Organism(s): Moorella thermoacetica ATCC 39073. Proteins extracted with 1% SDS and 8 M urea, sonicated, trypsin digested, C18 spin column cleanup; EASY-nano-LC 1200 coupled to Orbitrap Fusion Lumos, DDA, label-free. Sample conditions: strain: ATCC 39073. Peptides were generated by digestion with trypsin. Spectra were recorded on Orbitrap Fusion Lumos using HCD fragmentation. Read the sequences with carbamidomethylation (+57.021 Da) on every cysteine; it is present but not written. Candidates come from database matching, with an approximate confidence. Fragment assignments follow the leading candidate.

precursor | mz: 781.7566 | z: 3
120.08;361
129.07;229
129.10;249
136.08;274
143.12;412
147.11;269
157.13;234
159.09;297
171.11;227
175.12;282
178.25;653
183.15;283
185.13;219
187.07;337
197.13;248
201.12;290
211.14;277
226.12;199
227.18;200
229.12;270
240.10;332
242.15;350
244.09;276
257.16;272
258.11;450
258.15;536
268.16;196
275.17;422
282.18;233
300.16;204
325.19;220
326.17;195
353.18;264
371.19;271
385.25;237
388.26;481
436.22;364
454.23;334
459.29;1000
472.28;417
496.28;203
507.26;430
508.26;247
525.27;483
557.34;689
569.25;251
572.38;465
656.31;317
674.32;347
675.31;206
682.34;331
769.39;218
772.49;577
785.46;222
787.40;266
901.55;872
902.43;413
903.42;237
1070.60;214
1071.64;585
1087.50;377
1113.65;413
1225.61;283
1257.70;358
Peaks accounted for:
- y1, 147.11
- y2, 275.17
- y3, 388.26
- y4, 459.29
- y5, 572.38
- y7, 772.49
- y10, 1071.64
- y12, 1257.70
- b2, 258.11
- b3, 371.19
- b6, 674.32
- b7, 787.40
- b8, 902.43
- y1-H2O, 129.10
- y2-H2O, 257.16
- y2-NH3, 258.15
- b2-H2O, 240.10
- b3-H2O, 353.18
- b4-H2O, 454.23
- b5-H2O, 525.27
- b6-H2O, 656.31
- b7-H2O, 769.39
- internal AG, 129.07
- internal GI-CO, 143.12
- internal LA-CO, 157.13
- internal GI, 171.11
- internal LA, 185.13
- internal GE, 187.07
- internal SL, 201.12
- internal LI, 227.18
- internal LD, 229.12
- internal QL, 242.15
- internal GEG, 244.09
- internal DLA, 300.16
- internal SLIA, 385.25
Putative IDs:
#1 EQLTAMLDLAGEGIESLIAIQK: almost certain, 99%
Modifications: none
Error: +3.3 ppm
Backbone bonds with an ion: 13 of 21
Species: Moorella thermoacetica
Observed mass: 2342.248 Da
Residues the ladder does not order: E1-Q2, T4-M6, L9-A10, G11-E12, G13-E15, S16-L17